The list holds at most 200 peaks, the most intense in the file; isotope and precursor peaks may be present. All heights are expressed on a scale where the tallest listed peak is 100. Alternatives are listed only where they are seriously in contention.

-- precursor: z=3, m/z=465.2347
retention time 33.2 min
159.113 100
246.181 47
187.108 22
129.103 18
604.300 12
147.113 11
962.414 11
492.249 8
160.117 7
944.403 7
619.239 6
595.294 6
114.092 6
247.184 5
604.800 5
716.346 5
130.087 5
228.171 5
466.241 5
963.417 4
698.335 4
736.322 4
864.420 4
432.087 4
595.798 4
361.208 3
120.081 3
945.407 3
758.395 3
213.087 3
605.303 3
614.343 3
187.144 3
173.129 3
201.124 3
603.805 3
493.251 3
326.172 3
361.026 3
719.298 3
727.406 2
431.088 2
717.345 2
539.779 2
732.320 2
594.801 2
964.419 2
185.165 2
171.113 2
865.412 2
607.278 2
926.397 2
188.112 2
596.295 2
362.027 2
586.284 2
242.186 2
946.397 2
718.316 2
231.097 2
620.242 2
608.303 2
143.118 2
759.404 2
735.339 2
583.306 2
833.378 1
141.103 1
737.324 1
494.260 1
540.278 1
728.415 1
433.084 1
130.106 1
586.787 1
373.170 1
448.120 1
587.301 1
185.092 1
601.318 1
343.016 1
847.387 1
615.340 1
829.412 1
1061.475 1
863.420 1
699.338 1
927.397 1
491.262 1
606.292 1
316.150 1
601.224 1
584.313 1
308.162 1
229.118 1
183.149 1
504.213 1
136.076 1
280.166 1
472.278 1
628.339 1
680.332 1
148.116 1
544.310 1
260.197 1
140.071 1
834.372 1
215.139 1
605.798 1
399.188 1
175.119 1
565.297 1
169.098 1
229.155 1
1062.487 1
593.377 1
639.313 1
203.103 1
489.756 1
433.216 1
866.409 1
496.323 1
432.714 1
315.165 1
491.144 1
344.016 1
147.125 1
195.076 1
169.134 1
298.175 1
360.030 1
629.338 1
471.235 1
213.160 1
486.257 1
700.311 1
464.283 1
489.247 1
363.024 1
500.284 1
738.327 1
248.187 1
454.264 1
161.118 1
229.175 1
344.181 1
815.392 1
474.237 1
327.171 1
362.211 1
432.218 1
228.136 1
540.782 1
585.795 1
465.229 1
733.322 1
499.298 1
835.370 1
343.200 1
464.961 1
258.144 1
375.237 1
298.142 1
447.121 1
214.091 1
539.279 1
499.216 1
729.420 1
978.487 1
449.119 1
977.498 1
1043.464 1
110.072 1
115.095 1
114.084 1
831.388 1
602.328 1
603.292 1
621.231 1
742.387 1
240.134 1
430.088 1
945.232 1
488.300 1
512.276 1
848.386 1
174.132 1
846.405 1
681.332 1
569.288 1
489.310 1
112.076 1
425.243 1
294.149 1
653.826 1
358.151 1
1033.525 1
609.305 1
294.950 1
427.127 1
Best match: SVETIKEDMN[Deamidated]VK, probability 99%
Modified residues: deamidation on N10
Molecular formula: C58H100N14O23S
Theoretical neutral mass: 1392.6806 Da
Explained intensity: 65%
Protein: Interferon gamma (IFNG, P01579)
Observed mass: 1392.682 Da
Residues whose order the peaks leave open: S1-V2
Marked peaks:
y1 147.11
y2 246.18
y3 361.21
y4 492.25
y5 607.28
y6 736.32
y7 864.42
y7^2 432.71
y8 977.50
y9^2 539.78
y10^2 604.30
b2 187.11
b3 316.15
y1-18 129.10
y1-17 130.09
y2-18 228.17
y2-17 229.16
y3-18 343.20
y3-17 344.18
y4-18 474.24
y6-18 718.32
y6-17 719.30
y7-18 846.41
y7-17 847.39
y10-18^2 595.29
b2-18 169.10
b3-18 298.14
b4-18 399.19
b5-18 512.28
a2 159.11
internal TI-28 187.14
internal VE-28 201.12
internal ET-28 203.10
internal ET-18 213.09
internal TI 215.14
internal VE 229.12
internal ET 231.10
internal KE-18 240.13
internal IK 242.19
internal KE 258.14
internal KED 373.17
internal ETIK 472.28
internal IKED 486.26
internal EDMN[Deamidated] 491.14
internal KEDM 504.21
y1-18 iso1 130.11
y1 iso1 148.12
a2 iso1 160.12
a2 iso2 161.12
b2 iso1 188.11
internal ET-18 iso1 214.09
y2-18 iso1 229.18
y2 iso1 247.18
y2 iso2 248.19
y3 iso1 362.21
y7^2 iso1 433.22
y4 iso1 493.25
y9^2 iso1 540.28
y9^2 iso2 540.78
y10-18^2 iso1 595.80
y10-18^2 iso2 596.30
y10^2 iso1 604.80
y10^2 iso2 605.30
y6 iso1 737.32
y6 iso2 738.33
y7-17 iso1 848.39

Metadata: Organism: Homo sapiens. Enzyme used for proteolysis: trypsin. Fragment ions were generated by HCD.